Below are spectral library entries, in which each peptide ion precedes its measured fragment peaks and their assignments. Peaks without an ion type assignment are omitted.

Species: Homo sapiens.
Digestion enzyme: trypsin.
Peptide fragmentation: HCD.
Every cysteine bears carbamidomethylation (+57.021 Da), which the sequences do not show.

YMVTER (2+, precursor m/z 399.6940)
112.088 : 1 <immonium R-NH3>
136.075 : 45 <immonium Y>
158.093 : 3 <y1-NH3+>
175.119 : 41 <y1+>
201.124 : 2 <internal VT>
267.116 : 45 <a2+>
295.109 : 4 <b2+>
304.161 : 3 <y2+>
387.199 : 5 <y3-H2O+>
388.183 : 3 <y3-NH3+>
405.207 : 22 <y3+>
504.277 : 100 <y4+>
635.319 : 24 <y5+>
Probability correct: 0.98

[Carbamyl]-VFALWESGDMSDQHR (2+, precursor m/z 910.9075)
102.055 : 4 <immonium E>
120.081 : 17 <immonium F>
143.081 : 4 <b1+>
159.092 : 5 <immonium W>
175.119 : 13 <y1+>
290.150 : 46 <b2+>
361.186 : 100 <b3+>
403.160 : 3 <internal WES>
440.236 : 12 <y3+>
474.270 : 41 <b4+>
642.293 : 6 <y5+>
660.350 : 13 <b5+>
674.272 : 12 <y11++>
730.815 : 13 <y12++>
773.336 : 11 <y6+>
839.867 : 13 <y14++>
888.361 : 4 <y7+>
945.384 : 31 <y8+>
1032.415 : 55 <y9+>
1143.446 : 3 <y10-H2O+>
1161.458 : 51 <y10+>
1347.539 : 44 <y11+>
1460.618 : 22 <y12+>
Probability correct: 0.99

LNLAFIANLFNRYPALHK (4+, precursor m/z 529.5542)
110.072 : 100 <immonium H>
120.081 : 71 <immonium F>
129.102 : 13 <y1-H2O+>
130.087 : 9 <y1-NH3+>
136.076 : 10 <immonium Y>
147.113 : 17 <y1+>
157.134 : 10 <internal LA-CO>
185.129 : 18 <internal LA>
186.088 : 18 <internal AN>
191.118 : 4 <internal AF-CO>
200.140 : 30 <a2+>
211.108 : 16 <b2-NH3+>
219.113 : 10 <internal AF>
223.154 : 3 <internal LH-CO>
228.135 : 68 <b2+>
251.151 : 10 <internal LH>
266.162 : 31 <y2-H2O+>
284.172 : 46 <y2+>
299.172 : 29 <internal NLA>
332.197 : 15 <internal LAF>
341.219 : 24 <b3+>
395.229 : 14 <b4-NH3+>
397.257 : 4 <y3+>
412.255 : 20 <b4+>
420.243 : 3 <y10+++>
445.279 : 3 <internal LAFI>
446.240 : 27 <internal NLAF>
499.780 : 11 <y8++>
531.330 : 11 <a5+>
542.297 : 18 <b5-NH3+>
559.325 : 42 <b5+>
565.347 : 19 <y5+>
573.316 : 60 <y9++>
629.859 : 21 <y10++>
630.359 : 24 <y10++ 13C>
644.413 : 3 <a6+>
655.382 : 11 <b6-NH3+>
672.409 : 5 <b6+>
678.368 : 12 <y11-NH3++>
686.879 : 47 <y11++>
713.885 : 21 <y12-NH3++>
722.396 : 47 <y12++>
728.404 : 3 <y6+>
770.425 : 6 <y13-NH3++>
778.938 : 17 <y13++>
887.992 : 11 <y15++>
998.554 : 5 <y8+>
1145.628 : 5 <y9+>
Probability correct: 0.99

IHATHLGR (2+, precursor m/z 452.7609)
110.072 : 32 <immonium H>
175.120 : 7 <y1+>
181.109 : 5 <internal HA-CO>
209.104 : 14 <internal HA>
223.156 : 11 <a2+>
232.141 : 3 <y2+>
239.114 : 2 <internal TH>
251.151 : 38 <b2+>
310.152 : 6 <internal HAT>
322.188 : 8 <b3+>
327.688 : 2 <y6++>
345.225 : 5 <y3+>
387.213 : 13 <y7-H2O++>
396.218 : 55 <y7++>
423.235 : 3 <b4+>
443.758 : 1 <p-H2O++>
465.257 : 2 <y4-NH3+>
482.284 : 9 <y4+>
565.321 : 3 <y5-H2O+>
583.332 : 34 <y5+>
636.359 : 7 <y6-H2O+>
637.346 : 3 <y6-NH3+>
654.369 : 100 <y6+>
791.426 : 5 <y7+>
Probability correct: 0.99